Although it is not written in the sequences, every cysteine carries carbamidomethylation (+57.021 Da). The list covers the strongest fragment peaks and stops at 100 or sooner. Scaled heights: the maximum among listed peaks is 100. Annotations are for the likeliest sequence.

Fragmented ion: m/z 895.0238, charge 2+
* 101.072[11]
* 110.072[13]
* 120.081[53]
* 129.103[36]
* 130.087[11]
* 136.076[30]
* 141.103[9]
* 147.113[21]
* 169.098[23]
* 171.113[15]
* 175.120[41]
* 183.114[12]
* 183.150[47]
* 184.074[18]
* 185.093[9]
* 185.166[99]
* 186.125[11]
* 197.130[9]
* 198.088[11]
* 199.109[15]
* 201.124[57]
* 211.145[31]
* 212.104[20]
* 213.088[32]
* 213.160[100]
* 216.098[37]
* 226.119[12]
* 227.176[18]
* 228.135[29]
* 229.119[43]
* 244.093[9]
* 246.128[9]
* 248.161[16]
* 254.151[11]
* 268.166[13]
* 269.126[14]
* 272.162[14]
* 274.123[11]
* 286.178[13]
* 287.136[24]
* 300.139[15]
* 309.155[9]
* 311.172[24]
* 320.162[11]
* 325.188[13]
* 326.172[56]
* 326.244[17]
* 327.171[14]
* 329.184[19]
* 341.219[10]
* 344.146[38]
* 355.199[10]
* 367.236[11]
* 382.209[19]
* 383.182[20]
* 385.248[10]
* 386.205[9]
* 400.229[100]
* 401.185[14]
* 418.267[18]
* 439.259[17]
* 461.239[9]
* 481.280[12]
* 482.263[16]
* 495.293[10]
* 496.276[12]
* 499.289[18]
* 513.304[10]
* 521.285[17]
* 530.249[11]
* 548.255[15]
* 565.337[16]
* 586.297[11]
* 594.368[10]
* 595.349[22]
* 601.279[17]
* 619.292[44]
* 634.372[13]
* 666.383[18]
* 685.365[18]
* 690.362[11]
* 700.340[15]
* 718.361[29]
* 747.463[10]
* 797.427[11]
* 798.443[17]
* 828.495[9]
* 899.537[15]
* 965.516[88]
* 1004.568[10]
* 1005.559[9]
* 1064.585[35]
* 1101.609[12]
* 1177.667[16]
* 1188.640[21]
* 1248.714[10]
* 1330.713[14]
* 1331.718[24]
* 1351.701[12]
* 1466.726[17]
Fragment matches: y1+ +K (147.113), y2+ +T (248.161), y4+ +AV (418.267), y5+ +F (565.337), y6+ +T (666.383), y7+ +M (797.427), y9+ +PA (965.516), y10+ +V (1064.585), y11+ +I (1177.667), y12+ +A (1248.714), b2+ +VI (213.160), b3+ +L (326.244), y1-H2O+ (129.103), y1-NH3+ (130.087), b6-H2O+ (594.368), b6-NH3+ (595.349), a2+ (185.166), internal-AVT-H2O (254.151), internal-VPA (268.166), internal-NTA-H2O (269.126), internal-AVT (272.162), internal-TAI (286.178), internal-NTA (287.136), internal-PAM (300.139), internal-LNT-H2O (311.172), internal-TFA (320.162), internal-LNT (329.184), internal-ILN (341.219), internal-TAIV (385.248), internal-PAMT (401.185), internal-PAMTF (548.255), internal-PAMTFA (619.292), immonium F (120.081)
Proposed peptide: VILNTAIVPAMTFAVTK (confidence 90%)
Calculated monoisotopic mass: 1788.0219 Da | Precursor error: +6.2 ppm | Explained intensity: 40% | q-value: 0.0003 | Protein: RanBD1 domain-containing protein (NCU16888, V5IPH6) | Protein's organism: Neurospora crassa

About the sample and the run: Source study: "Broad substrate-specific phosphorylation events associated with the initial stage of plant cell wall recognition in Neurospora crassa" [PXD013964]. organism=Neurospora crassa. The proteins underwent trypsin digestion. Measured on Q Exactive.